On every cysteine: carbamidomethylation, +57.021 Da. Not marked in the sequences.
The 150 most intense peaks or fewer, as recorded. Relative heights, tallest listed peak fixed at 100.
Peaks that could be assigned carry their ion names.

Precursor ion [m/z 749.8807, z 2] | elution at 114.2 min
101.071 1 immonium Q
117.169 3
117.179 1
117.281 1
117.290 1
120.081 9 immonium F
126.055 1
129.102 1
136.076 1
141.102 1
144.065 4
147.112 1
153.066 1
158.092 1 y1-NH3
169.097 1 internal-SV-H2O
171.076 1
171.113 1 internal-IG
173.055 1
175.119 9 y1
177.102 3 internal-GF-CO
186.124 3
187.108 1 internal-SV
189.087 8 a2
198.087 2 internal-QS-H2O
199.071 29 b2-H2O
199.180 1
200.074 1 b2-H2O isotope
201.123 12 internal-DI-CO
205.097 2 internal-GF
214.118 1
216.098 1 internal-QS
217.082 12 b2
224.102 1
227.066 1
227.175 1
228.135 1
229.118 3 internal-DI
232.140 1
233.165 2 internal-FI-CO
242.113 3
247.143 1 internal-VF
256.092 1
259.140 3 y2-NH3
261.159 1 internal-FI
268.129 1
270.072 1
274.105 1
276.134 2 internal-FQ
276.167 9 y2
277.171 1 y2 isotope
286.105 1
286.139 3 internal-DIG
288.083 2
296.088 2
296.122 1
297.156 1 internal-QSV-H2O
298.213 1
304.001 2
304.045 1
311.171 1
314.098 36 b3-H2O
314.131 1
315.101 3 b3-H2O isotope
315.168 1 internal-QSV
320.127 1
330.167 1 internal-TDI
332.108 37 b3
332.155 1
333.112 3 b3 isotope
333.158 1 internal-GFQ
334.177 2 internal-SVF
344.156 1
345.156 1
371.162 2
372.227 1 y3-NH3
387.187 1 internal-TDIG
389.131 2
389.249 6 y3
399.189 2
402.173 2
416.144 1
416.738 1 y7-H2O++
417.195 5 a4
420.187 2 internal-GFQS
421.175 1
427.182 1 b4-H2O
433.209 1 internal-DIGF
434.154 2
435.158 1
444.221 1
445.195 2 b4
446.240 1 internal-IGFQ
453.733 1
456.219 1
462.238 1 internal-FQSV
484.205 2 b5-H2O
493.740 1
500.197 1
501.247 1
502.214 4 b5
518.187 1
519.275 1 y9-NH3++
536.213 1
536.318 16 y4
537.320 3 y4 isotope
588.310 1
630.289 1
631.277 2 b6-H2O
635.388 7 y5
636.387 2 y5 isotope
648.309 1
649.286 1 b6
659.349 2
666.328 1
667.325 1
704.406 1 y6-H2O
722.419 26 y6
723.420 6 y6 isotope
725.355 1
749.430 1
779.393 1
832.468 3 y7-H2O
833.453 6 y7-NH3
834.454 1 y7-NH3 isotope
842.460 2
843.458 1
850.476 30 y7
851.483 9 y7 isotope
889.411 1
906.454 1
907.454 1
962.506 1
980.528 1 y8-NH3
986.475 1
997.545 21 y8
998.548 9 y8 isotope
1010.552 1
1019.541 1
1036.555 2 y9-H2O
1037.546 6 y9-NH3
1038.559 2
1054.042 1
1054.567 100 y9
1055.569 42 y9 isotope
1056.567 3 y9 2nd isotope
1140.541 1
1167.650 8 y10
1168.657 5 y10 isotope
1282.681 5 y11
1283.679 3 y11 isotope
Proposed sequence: DTDIGFQSVFITR
Estimated confidence: very strong
Next best: n/a
Precursor mass error: +0.3 ppm | Matched intensity: 86% | Backbone bonds with an ion: 11 of 12 | Source protein: Phosphate ABC transporter substrate-binding protein (HCBAA847_0507, A0AAI8QGH7) | Location: 83-95 | Species: Helicobacter cinaedi | Measured neutral mass: 1497.747 Da | Residues whose order the peaks leave open: D1-T2

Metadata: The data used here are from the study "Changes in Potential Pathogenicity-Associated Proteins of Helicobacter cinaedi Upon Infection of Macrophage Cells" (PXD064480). Organism: Helicobacter cinaedi CCUG 18818 = ATCC BAA-847. The sample: strain: ATCC BAA-847. Proteins were proteolysed with trypsin. Which instrument? Q Exactive HF.